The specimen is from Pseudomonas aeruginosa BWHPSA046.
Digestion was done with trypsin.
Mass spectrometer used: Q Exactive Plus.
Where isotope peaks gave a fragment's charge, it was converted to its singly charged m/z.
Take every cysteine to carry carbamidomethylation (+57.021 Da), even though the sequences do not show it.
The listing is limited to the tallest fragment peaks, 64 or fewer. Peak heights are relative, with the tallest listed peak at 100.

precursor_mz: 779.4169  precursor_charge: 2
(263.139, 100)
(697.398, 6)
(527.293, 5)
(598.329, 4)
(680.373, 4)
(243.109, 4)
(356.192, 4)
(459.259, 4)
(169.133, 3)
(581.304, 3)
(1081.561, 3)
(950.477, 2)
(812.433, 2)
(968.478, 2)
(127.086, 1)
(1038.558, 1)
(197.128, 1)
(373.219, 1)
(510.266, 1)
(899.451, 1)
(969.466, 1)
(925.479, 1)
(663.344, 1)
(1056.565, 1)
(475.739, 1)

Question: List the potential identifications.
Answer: {"NQLK(carb)AVDSSLPVPF": "strong, 90%"}

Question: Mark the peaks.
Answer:
169.133: internal PV-CO
197.128: internal PV
243.109: b2
263.139: y2
356.192: b3
459.259: y4
510.266: b4-NH3
527.293: b4
581.304: b5-NH3
598.329: b5
680.373: b6-NH3
697.398: b6
812.433: b7
899.451: b8
968.478: b9-H2O
969.466: b9-NH3
1081.561: b10-H2O

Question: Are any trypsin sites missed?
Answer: There are none.

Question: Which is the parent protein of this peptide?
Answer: Phosphomannomutase/phosphoglucomutase (algC, P26276), residues 450 to 463.

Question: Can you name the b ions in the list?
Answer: b2, b3, b4, b5, b6, b7 and b8.